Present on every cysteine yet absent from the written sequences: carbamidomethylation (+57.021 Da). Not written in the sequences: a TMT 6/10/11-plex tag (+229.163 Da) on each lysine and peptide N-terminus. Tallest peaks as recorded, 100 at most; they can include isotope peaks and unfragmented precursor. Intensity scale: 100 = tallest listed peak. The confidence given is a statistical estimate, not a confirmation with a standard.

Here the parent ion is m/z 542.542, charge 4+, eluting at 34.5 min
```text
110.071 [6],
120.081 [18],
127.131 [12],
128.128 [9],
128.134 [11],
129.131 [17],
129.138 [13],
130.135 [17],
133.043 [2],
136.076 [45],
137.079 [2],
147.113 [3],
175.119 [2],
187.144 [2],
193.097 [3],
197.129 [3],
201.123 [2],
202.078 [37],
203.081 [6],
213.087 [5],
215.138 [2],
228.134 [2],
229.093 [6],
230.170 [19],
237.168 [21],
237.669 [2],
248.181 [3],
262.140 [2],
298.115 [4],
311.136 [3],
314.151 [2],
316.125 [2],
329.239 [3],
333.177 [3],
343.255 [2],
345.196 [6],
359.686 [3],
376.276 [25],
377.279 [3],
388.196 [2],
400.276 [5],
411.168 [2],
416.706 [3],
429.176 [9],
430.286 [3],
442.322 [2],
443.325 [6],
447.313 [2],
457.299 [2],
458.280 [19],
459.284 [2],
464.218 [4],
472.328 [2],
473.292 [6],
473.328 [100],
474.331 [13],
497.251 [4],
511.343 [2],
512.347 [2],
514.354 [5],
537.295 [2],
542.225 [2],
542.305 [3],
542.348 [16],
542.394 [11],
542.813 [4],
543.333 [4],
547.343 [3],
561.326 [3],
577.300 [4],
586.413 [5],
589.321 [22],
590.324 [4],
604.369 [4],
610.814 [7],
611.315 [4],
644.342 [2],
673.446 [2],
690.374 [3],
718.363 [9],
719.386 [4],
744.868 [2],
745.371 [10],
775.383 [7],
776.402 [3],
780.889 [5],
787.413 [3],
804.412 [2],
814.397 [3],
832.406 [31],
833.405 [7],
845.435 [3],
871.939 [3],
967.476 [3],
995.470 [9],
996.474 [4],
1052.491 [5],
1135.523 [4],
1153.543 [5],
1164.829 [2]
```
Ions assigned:
- reporter, 127.131
- reporter, 128.128
- reporter, 128.134
- reporter, 129.131
- reporter, 129.138
- reporter, 130.135
- immonium Y, 136.076
- immonium Y isotope, 137.079
- internal TI-CO, 187.144
- internal TI-H2O, 197.129
- internal SL, 201.123
- internal TI, 215.138
- internal IN, 228.134
- internal NN, 229.093
- cleaved tag, 230.170
- y2++, 237.168
- y2++ isotope, 237.669
- internal NNS-H2O, 298.115
- internal NNS, 316.125
- b1, 345.196
- y1, 376.276
- y1 isotope, 377.279
- a2, 430.286
- b2, 458.280
- b2 isotope, 459.284
- y2, 473.328
- y2 isotope, 474.331
- a3, 561.326
- y3, 586.413
- b3, 589.321
- b3 isotope, 590.324
- y4, 673.446
- b4, 718.363
- b5, 775.383
- a6, 804.412
- b6-H2O, 814.397
- b6, 832.406
- b6 isotope, 833.405
- a7, 967.476
- b7, 995.470
- b7 isotope, 996.474
- b8, 1052.491
- b9-H2O, 1135.523
- b9, 1153.543
Candidate: DLMEGGYGTINNSLPK [firm, 99%]
Monoisotopic mass: 2166.1396 Da; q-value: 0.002; Residues whose order the peaks leave open: I10-N12

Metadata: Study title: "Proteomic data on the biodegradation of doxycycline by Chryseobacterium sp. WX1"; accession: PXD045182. Origin (species): Chryseobacterium sp. P567. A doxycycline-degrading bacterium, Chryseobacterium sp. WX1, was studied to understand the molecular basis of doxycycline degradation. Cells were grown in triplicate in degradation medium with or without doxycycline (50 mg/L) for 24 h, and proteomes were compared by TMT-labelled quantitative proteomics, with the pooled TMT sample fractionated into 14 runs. Sample details: strain: WX1; material: cells; time: 24 h; medium: doxycycline degradation medium. Digestion protease: trypsin. How were the spectra acquired? On Orbitrap Exploris 480, using HCD.